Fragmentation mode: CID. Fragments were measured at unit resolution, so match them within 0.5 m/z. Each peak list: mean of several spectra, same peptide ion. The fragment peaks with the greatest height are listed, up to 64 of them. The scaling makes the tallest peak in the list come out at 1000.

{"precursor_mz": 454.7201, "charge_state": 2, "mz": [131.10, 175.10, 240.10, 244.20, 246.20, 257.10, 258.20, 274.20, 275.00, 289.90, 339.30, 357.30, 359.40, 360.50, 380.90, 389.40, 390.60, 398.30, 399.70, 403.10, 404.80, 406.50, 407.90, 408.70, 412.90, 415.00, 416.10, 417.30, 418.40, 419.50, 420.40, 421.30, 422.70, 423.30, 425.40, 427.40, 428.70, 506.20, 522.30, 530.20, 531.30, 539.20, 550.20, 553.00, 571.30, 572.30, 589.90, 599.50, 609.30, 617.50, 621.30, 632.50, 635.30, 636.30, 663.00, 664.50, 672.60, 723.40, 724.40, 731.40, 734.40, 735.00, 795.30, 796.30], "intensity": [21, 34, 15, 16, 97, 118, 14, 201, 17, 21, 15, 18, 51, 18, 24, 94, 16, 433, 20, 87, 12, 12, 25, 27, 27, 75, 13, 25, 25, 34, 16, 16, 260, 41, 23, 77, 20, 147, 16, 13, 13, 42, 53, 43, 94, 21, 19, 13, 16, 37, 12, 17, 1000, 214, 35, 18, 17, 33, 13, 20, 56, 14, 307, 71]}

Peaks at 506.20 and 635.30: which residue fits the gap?
Between the peaks lies a gap of 129.10, matching glutamate (E), for which the residue mass is 129.04.

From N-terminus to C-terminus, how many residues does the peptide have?
7 residues in total.

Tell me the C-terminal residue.
Arginine, written R.

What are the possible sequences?
IC[+57.0215]EM[+15.9949]LAR (99%)

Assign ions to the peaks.
  175.10 y1
  359.40 y3
  506.20 y4
  635.30 y5
  795.30 y6
  398.30 y6(2+)
  274.20 b2
  403.10 b3
  550.20 b4
  734.40 b6
  389.40 y6-18(2+)
  257.10 b2-17
  246.20 y2 or a2
  360.50 y3 iso1
  636.30 y5 iso1
  796.30 y6 iso1

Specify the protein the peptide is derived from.
tRNA (guanosine(18)-2'-O)-methyltransferase (trmH, P0AGJ2), residues 9 to 15.

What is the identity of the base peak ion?
Identity of m/z 635.30: y5 - the last 5 residues (EMLAR), charge 1+.